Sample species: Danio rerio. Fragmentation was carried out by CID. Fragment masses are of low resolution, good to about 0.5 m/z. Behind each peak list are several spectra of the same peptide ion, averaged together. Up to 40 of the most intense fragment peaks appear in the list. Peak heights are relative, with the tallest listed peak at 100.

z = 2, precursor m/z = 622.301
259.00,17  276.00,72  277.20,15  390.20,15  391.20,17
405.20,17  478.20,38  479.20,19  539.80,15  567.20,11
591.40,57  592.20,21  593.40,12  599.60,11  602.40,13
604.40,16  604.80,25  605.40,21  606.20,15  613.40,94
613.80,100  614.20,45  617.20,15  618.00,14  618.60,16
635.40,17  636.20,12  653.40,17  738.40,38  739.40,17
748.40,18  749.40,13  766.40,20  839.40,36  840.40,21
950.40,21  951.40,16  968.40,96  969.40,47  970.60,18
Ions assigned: {"y8 or b8": 968.40, "parent-H2O^2+": 613.40, "b2 or y2": 276.00, "y5": 591.40, "y4": 478.20, "y6": 738.40, "y7": 839.40, "y7 isotope": 840.40, "b8-H2O or y8-H2O": 950.40, "b6": 766.40, "b6-H2O": 748.40, "b3": 405.20, "y6 isotope": 739.40, "b5": 653.40, "y3": 391.20, "b2-NH3": 259.00}
Best match: FQETFLSDTR, 0.99
Mods: none; Elemental formula: C55H82N14O19; Calculated mass: 1242.5881 Da; Bonds covered: 5 of 9